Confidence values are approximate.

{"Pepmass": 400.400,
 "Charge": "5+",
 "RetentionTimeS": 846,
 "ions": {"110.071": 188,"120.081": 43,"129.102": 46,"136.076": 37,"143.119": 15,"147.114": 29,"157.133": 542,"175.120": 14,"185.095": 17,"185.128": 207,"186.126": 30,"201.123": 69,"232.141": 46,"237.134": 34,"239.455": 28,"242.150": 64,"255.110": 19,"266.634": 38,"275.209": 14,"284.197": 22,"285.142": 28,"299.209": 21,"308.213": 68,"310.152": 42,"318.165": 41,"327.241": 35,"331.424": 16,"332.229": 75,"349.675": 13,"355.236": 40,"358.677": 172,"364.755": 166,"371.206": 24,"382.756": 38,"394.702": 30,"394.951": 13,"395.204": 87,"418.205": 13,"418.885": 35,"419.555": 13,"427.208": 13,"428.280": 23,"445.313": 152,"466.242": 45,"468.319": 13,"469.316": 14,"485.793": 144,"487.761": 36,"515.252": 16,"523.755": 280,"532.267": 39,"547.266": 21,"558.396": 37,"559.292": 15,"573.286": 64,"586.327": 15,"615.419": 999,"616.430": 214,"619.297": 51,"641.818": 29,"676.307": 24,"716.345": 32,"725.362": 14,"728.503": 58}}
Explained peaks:
mz,ion
175.120,y1 +R
232.141,y2 +G
395.204,y3 +Y
532.267,y4 +H
266.634,y4++
619.297,y5 +S
310.152,y5++
716.345,y6 +P
358.677,y6++
239.455,y6+++
427.208,y7++ +H
285.142,y7+++
318.165,y8+++ +V
547.266,b5
676.307,b6 +E
466.242,b8++ +VR
523.755,b9++ +D
573.286,b10++ +V
641.818,b11++ +H
349.675,y6-H2O++
418.205,y7-H2O++
255.110,b2-NH3
371.206,internal-VRD
110.071,immonium H
120.081,immonium F
136.076,immonium Y
Best match: DRAGFEVRDVHPSHYGR, probability 0.99
Elemental formula: C86H128N30O26
Bond coverage: 11 of 16
Protein's organism: Akkermansia muciniphila
Observed mass: 1996.964 Da
Stretches of unproven order: D1-F5, V7-R8
Another precursor seems to contribute: ALGLIGKK (2+), giving y1 147.114, b2 185.128, b3 242.150, y2 275.209, y3 332.229, b4 355.236, y4 445.313, b5 468.319, y5 558.396, y6 615.419, y7 728.503

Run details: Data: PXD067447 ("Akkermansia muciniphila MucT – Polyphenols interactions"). The sample was prepared from Akkermansia muciniphila ATCC BAA-835. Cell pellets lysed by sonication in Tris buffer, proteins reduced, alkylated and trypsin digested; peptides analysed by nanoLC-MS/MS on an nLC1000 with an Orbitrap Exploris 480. Sample details: strain: MucT (ATCC BAA-835); material: cells; medium: basal medium; treatment: vehicle control; time: 21 h. The sample was digested using trypsin. Setup: Orbitrap Exploris 480, HCD.